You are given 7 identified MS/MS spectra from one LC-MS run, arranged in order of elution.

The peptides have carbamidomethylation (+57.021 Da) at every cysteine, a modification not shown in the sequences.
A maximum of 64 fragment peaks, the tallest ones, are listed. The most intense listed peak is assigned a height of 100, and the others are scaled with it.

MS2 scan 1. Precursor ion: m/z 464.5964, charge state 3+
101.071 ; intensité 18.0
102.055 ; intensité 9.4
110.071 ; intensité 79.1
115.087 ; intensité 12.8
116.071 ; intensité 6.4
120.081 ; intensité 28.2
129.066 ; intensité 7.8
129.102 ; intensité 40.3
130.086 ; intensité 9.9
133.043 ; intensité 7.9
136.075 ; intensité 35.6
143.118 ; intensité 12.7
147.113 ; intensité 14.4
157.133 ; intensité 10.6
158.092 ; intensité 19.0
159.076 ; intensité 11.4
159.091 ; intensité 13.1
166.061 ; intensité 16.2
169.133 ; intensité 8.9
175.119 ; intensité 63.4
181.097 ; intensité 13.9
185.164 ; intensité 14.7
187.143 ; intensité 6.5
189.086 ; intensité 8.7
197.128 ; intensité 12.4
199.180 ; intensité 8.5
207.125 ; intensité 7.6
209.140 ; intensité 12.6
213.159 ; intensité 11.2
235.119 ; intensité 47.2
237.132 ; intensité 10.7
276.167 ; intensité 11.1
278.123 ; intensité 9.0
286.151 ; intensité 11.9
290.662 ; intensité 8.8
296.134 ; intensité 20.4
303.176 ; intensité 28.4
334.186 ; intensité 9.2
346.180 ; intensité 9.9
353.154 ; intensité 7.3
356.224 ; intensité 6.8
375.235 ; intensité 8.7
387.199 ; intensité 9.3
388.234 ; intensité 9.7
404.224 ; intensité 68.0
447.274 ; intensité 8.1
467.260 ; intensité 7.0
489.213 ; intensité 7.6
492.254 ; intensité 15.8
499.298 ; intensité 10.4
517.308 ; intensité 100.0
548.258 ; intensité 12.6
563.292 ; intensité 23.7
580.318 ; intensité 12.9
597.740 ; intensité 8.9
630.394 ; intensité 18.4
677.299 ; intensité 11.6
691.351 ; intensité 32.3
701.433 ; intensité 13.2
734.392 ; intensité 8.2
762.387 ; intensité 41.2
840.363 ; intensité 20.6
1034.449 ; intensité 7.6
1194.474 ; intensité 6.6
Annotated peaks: y1 +R (175.12), y3 +GA (303.18), y4 +T (404.22), y5 +L (517.31), y6 +I (630.39), y7 +A (701.43), b2 +AS (159.08), b3 +H (296.13), b5 +PV (492.25), b6 +A (563.29), b7 +Q (691.35), b7 2+ (346.18), b8 +A (762.39), y1-NH3 (158.09), y3-NH3 (286.15), y4-NH3 (387.20), y5-H2O (499.30), b3-H2O (278.12), a8 (734.39), internal-GA (129.07), internal-PV-CO (169.13), internal-PV (197.13), internal-HP-CO (207.13), internal-HP (235.12), internal-HPV (334.19), internal-PVAQA (467.26), immonium Q (101.07), immonium H (110.07)
Ranking: {"ASHPVAQAILTGAR": 0.99}
Looks chimeric with: IPHVIVCGHYECGGVR (4+), giving y5 (548.26), y6 (677.30), y7 (840.36), y9 (1034.45), y10 (1194.47)

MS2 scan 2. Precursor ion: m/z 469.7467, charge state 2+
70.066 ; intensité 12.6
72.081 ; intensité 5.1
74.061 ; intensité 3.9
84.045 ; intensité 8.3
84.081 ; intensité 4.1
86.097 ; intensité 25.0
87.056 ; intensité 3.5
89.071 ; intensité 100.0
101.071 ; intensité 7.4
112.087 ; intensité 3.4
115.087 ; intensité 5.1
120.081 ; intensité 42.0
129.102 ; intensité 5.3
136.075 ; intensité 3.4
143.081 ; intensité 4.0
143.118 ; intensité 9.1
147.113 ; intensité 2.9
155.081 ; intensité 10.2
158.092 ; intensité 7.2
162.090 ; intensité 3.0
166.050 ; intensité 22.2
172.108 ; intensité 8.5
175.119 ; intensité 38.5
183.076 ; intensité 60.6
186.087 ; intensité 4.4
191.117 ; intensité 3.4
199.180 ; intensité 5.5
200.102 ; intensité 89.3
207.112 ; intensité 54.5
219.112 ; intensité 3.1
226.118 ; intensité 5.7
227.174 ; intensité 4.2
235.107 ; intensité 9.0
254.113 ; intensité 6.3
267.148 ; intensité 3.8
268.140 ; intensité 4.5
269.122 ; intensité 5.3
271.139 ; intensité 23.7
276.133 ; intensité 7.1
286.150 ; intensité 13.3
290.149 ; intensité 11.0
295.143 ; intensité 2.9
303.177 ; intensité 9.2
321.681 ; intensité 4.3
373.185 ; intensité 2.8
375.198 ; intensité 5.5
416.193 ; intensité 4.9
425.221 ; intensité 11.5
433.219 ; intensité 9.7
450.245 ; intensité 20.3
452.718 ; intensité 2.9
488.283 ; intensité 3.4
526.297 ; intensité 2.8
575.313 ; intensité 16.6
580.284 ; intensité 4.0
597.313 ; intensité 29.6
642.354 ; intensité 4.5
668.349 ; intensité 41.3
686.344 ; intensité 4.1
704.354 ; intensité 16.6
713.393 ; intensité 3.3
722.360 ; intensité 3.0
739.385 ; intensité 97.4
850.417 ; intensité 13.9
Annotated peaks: y1 +R (175.12), y2 +Q (303.18), y3 +F (450.25), y4 +F (597.31), y5 +A (668.35), y6 +A (739.39), b2 +AQ (200.10), b3 +A (271.14), y1-NH3 (158.09), y2-NH3 (286.15), y3-NH3 (433.22), y4-NH3 (580.28), y6-NH3 (722.36), y7-NH3 (850.42), b2-NH3 (183.08), b3-NH3 (254.11), a2 (172.11), internal-AA-CO (115.09), internal-AA (143.08), internal-AF-CO (191.12), internal-AF (219.11), internal-FF-CO (267.15), internal-FQ (276.13), internal-AAF (290.15), internal-FF (295.14), immonium Q-NH3 (84.05), immonium Q (101.07), immonium R-NH3 (112.09), immonium F (120.08)
Ranking: {"AQAAFFQR": 0.99}

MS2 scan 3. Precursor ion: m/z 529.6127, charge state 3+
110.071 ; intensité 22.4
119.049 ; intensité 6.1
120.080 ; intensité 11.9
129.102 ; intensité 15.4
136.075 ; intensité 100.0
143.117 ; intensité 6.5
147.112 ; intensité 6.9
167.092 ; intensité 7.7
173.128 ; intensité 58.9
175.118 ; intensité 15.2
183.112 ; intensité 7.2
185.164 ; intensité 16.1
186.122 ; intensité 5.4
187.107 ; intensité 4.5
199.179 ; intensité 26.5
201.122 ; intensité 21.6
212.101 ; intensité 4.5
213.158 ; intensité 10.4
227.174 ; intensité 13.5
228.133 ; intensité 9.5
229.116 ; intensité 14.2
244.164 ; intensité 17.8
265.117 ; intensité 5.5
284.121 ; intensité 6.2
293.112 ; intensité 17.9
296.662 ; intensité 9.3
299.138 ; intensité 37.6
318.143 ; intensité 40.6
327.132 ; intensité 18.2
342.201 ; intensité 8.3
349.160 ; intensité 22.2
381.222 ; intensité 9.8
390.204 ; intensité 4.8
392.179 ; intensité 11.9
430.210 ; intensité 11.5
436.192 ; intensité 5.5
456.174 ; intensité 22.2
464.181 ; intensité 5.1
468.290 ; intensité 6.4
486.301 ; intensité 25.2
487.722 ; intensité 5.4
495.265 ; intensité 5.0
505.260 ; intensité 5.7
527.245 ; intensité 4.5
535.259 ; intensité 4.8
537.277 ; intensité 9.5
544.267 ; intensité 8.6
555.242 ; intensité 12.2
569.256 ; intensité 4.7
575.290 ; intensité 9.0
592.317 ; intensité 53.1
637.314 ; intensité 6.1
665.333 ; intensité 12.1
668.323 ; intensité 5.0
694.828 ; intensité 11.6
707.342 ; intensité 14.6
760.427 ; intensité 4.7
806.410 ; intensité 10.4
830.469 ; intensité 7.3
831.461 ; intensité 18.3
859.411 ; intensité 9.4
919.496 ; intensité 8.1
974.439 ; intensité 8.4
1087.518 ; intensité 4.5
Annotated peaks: y1 +K (147.11), y2 +P (244.16), y3 +H (381.22), y4 +N (495.27), y5 +P (592.32), y5 2+ (296.66), y6 +D (707.34), y7 +V (806.41), y8 +L (919.50), b2 +YY (327.13), b3 +E (456.17), b4 +V (555.24), b5 +I (668.32), y1-H2O (129.10), y5-NH3 (575.29), a2 (299.14), a4 (527.25), internal-EVI (342.20), internal-PNH (349.16), internal-YEV (392.18), internal-YEVI (505.26), immonium H (110.07), immonium Y (136.08)
Ranking: {"YYEVILVDPNHPK": 0.99}

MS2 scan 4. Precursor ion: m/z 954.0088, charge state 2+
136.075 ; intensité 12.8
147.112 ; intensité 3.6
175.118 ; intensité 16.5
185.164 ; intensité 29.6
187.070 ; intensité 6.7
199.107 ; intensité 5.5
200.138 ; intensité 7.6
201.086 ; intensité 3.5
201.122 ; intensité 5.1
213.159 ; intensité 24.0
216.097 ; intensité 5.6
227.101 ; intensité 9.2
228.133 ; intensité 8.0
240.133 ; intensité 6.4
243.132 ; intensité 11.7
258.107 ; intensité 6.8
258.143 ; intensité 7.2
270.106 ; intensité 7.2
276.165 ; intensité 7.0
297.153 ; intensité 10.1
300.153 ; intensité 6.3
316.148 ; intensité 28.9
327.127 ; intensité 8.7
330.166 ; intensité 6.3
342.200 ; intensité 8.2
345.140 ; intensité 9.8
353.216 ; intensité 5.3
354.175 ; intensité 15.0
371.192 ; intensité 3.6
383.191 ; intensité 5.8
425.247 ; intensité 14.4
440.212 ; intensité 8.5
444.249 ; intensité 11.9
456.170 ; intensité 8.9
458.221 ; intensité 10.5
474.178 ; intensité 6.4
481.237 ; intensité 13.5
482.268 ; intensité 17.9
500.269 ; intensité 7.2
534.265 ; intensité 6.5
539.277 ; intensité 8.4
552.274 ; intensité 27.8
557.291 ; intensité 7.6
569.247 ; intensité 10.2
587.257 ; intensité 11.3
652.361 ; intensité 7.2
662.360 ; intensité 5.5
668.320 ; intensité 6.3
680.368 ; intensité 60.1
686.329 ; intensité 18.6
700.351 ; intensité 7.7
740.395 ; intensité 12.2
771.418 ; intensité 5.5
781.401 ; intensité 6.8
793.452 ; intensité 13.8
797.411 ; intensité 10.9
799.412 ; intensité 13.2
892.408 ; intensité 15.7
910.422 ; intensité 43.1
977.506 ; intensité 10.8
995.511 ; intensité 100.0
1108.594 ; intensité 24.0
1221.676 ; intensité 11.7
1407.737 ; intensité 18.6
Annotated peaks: y3 +PEA (316.15), y8 (740.40), y9 +G (797.41), y11 +PT (995.51), y12 +I (1108.59), y13 +I (1221.68), y15 +GE (1407.74), b2 +VL (213.16), b3 +E (342.20), b5 +SA (500.27), b6 +G (557.29), b7 +E (686.33), b8 +I (799.41), y2-H2O (201.09), y11-H2O (977.51), b6-H2O (539.28), b7-H2O (668.32), b8-H2O (781.40), a2 (185.16), a8 (771.42), internal-GE (187.07), internal-PT (199.11), internal-AK (200.14), internal-SAG (216.10), internal-PE (227.10), internal-LE (243.13), internal-AGE (258.11), internal-PGAA (297.15), internal-GEI (300.15), internal-LES (330.17), internal-ESAG (345.14), internal-AGEI (371.19), internal-PGAAK (425.25), internal-PTGPGA (481.24)
Ranking: {"VLESAGEIIPTGPGAAKPEA": 0.99}

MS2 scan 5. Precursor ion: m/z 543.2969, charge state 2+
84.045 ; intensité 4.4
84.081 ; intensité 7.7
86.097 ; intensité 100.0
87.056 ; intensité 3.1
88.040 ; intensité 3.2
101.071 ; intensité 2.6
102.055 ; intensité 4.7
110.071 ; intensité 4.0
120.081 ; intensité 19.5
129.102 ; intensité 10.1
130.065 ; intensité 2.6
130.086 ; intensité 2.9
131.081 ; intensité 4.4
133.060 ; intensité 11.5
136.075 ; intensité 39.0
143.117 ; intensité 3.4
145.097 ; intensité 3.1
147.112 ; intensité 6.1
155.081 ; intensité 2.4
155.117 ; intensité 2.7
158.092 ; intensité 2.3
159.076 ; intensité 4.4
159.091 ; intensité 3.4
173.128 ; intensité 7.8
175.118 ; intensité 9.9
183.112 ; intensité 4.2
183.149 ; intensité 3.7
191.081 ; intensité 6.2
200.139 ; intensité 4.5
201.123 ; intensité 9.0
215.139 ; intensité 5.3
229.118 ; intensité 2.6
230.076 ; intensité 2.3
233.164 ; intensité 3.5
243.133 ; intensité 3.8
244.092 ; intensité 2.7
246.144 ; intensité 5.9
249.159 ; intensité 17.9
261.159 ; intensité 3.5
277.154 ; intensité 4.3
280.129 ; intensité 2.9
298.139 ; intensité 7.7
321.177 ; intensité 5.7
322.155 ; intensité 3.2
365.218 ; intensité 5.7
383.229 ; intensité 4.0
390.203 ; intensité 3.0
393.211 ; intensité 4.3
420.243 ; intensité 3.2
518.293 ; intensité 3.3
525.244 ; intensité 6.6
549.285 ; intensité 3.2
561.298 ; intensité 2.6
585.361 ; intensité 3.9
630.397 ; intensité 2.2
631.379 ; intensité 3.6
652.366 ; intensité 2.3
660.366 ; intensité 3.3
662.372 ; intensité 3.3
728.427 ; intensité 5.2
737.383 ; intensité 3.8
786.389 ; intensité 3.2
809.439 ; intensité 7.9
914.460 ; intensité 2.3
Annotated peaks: y1 +K (147.11), y3 +SS (321.18), y4 +V (420.24), y5 +E (549.29), y6 +I (662.37), y7 +F (809.44), b2 +YL (277.15), y1-H2O (129.10), y1-NH3 (130.09), a2 (249.16), internal-EV-CO (201.12), internal-IE-CO (215.14), internal-EV (229.12), internal-LF-CO (233.16), internal-IE (243.13), internal-LF (261.16), internal-FIE (390.20), immonium E-H2O (84.05), immonium K-NH3 (84.08), immonium L/I (86.10), immonium E (102.06), immonium F (120.08), immonium Y (136.08)
Ranking: {"YLFIEVSSK": 0.99}

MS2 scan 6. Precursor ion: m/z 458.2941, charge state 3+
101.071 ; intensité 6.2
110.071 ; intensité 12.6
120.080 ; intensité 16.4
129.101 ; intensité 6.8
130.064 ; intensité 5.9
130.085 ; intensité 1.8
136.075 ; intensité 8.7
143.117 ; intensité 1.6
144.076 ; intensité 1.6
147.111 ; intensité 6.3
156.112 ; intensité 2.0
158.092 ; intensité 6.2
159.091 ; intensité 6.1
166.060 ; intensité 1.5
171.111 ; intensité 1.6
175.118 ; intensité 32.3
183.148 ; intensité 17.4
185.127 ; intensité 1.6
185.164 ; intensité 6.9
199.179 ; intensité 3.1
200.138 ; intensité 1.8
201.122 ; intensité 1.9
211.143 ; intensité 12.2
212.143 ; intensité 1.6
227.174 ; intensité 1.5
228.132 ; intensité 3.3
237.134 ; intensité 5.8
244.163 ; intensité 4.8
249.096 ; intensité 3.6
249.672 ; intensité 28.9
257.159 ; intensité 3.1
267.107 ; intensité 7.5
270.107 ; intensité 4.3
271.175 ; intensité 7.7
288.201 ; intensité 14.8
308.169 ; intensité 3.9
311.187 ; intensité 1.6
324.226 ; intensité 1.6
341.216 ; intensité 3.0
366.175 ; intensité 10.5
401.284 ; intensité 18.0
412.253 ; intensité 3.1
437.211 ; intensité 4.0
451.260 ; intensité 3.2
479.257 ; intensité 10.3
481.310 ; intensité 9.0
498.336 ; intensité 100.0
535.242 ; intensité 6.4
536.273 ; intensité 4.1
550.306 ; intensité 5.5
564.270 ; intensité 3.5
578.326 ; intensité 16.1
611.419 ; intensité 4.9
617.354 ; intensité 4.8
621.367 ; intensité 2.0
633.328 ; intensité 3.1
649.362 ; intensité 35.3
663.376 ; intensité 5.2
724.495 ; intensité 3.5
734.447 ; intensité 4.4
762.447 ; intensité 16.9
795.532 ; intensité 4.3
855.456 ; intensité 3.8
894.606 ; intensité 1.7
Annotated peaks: y1 +R (175.12), y2 +L (288.20), y3 +I (401.28), y4 +P (498.34), y4 2+ (249.67), y5 +I (611.42), y6 +L (724.50), y7 +A (795.53), y8 +V (894.61), b4 (479.26), b5 +V (578.33), b6 +A (649.36), b7 +L (762.45), y1-NH3 (158.09), y2-NH3 (271.18), y4-NH3 (481.31), a2 (185.16), a4 (451.26), a6 (621.37), a7 (734.45), internal-VA-CO (143.12), internal-VA (171.11), internal-IP-CO (183.15), internal-AL (185.13), internal-LI-CO (199.18), internal-IP (211.14), internal-LI (227.17), internal-HV (237.13), internal-EH-H2O (249.10), internal-EH (267.11), internal-HVA (308.17), internal-LIP (324.23), internal-VEH (366.18), internal-EHVA (437.21), immonium H (110.07)
Ranking: {"LVEHVALIPILR": 0.99}

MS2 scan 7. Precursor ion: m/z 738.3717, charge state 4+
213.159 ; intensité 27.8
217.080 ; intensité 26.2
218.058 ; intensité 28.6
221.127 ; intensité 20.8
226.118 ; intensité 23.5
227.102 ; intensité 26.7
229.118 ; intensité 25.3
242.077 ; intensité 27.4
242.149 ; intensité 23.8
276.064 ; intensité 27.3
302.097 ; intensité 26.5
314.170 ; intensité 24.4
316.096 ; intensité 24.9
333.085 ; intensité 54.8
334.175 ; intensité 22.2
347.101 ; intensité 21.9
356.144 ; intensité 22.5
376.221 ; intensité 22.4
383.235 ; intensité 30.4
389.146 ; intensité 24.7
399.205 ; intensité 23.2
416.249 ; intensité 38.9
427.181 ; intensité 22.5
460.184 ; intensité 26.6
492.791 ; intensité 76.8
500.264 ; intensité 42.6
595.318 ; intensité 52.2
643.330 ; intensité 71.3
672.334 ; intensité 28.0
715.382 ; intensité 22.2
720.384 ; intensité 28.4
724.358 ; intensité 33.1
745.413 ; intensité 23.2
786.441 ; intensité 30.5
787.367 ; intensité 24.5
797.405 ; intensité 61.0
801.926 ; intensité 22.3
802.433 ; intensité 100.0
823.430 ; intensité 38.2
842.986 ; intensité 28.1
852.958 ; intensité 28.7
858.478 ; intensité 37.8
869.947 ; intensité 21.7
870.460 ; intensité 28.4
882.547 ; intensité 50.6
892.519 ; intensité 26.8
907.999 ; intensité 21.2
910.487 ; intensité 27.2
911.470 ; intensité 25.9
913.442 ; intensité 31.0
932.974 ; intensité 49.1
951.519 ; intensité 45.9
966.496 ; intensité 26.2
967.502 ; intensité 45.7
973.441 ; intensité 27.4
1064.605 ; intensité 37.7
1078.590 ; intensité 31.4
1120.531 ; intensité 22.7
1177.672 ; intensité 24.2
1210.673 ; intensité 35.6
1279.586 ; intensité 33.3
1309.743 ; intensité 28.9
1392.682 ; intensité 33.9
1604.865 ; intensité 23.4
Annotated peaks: y3 +HVK (383.24), y5 +PD (595.32), y6 +E (724.36), y7 +V (823.43), y8 +K (951.52), y9 +L (1064.61), y14 2+ (802.43), y15 2+ +T (852.96), y16 2+ +C (932.97), b4 (460.18), b6 +LV (672.33), b7 +D (787.37), internal-DEG (302.10), internal-EAL (314.17), internal-ACD (347.10), internal-PEE (356.14), internal-CDL (389.15), internal-PEEA (427.18)
Ranking: {"IACDLVDEGICTPEEALLKVEPDHVK": 0.99}
Looks chimeric with: FRPQNPGLSEGYLVIDTEDAKWTWK (4+), giving b5 (643.33), b7 (797.41), b8 (910.49), y10 (1279.59)

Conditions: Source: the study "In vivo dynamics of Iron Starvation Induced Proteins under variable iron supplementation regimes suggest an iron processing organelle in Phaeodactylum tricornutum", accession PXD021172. The origin of the sample is Phaeodactylum tricornutum. The study follows the in vivo localisation of fluorescently tagged iron starvation induced proteins in the diatom Phaeodactylum tricornutum under different iron sources and iron status. A global proteomic analysis compared iron-deficient cells with iron-deficient cells exposed to the siderophore-analogue gallium-desferrichrome (Ga(III)-DFCH) to identify cellular responses to siderophores. Sample details: material: cells. Protease used: trypsin. The experiment used Q Exactive Plus as its mass spectrometer.